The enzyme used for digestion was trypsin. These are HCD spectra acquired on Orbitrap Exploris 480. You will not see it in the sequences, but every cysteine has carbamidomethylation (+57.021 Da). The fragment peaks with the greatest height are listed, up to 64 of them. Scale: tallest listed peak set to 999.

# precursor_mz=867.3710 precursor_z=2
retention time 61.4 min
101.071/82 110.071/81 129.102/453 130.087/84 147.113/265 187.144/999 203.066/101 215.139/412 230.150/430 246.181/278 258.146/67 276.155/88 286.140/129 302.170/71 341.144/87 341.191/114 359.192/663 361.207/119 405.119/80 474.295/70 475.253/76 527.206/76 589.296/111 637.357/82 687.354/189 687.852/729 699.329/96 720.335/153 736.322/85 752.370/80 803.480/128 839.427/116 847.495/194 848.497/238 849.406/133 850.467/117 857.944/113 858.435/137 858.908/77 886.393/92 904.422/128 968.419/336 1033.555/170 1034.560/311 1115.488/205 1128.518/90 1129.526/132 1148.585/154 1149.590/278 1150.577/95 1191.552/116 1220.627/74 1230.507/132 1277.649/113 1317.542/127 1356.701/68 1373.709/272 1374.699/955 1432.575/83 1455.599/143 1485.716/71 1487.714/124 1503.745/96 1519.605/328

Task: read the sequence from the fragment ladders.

Precursor m/z 867.3710, charge 2+, neutral mass 1732.727 Da.

With water plus a proton (19.018) as the starting point, the y ladder from the C-terminus reads:
y1 147.113: +128.095 = K
y2 276.155: +129.042 = E
y4 475.253: +199.098 = possibly A + Q
y5 589.296: +114.043 = N
y6 720.335: +131.039 = M
y8 968.419: +248.084 = possibly M(+15.99) + T
y9 1115.488: +147.069 = F
y10 1230.507: +115.019 = D
y11 1317.542: +87.035 = S
y12 1432.575: +115.033 = D
y13 1519.605: +87.030 = S
MH+ minus the last y ion: 214.13 = possibly L/I + T

Beginning at a proton (1.007), read the b ions from the N-terminus:
b2 215.139: +214.132 = possibly L/I + T
b3 302.170: +87.031 = S

From these steps alone: <gap 214.132>SDSDF<gap 248.084>MN<gap 199.098>EK.

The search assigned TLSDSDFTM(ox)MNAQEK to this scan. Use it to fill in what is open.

The gap of 214.132 is TL, calculated 214.132.
The gap of 248.084 is TM(ox), calculated 248.083.
The gap of 199.098 is AQ, calculated 199.096.
Whole peptide: calculated 1732.728 Da, measured 1732.727.

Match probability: 85%
Other possibilities: TLSDSDFTMM(ox)NAQEK (confidence 10%)
Peak annotations, assuming the first: a2 at 187.144, y1-H2O at 129.102, b2 at 215.139, y8 at 968.419, y13 at 1519.605, y1 at 147.113, y9 at 1115.488, y6 at 720.335, y13-CH4SO at 1455.599, y10 at 1230.507, y8-CH4SO at 904.422, y11 at 1317.542, y5 at 589.296, y2 at 276.155, y1-NH3 at 130.087, y12 at 1432.575, imm. Q at 101.071, y4 at 475.253, b3 at 302.170, y2-H2O at 258.146